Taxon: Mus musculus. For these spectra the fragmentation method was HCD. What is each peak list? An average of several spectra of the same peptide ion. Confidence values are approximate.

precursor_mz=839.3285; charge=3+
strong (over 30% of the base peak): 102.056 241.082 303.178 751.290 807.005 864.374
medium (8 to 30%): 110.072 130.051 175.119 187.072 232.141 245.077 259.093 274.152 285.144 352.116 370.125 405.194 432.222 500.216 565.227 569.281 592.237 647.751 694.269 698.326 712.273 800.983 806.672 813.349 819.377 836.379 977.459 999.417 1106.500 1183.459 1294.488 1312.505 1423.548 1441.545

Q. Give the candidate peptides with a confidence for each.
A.
  (+144.10)-EMC(+57.02)EGLLEES(+79.97)DGEDEHEAGR: 99%

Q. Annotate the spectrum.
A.
175.119 → y_1 +R
232.141 → y_2 +G
303.178 → y_3 +A
432.222 → y_4 +E
569.281 → y_5 +H
285.144 → y_5^2
698.326 → y_6 +E
813.349 → y_7 +D
999.417 → y_9 +GE
500.216 → y_9^2
274.152 → b_1 +(+144.10)-E
405.194 → b_2 +M
565.227 → b_3 +C(+57.02)
694.269 → b_4 +E
751.290 → b_5 +G
864.374 → b_6 +L
977.459 → b_7 +L
1106.500 → b_8 +E
1183.459 → y_11-H3PO4
592.237 → y_11-H3PO4^2
1312.505 → y_12-H3PO4
1441.545 → y_13-H3PO4
836.379 → a_6
806.672 → prec-H3PO4^3
187.072 → internal EG
241.082 → internal EE-H2O
245.077 → internal ED
259.093 → internal EE
102.056 → imm. E
110.072 → imm. H
807.005 → prec-H3PO4^3 M+1

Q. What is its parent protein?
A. Ribosome biogenesis protein NOP53 (Nop53, Q8BK35), residues 296 to 315.

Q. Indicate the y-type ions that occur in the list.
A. y1, y2, y3, y4, y5, y6, y7 and y9.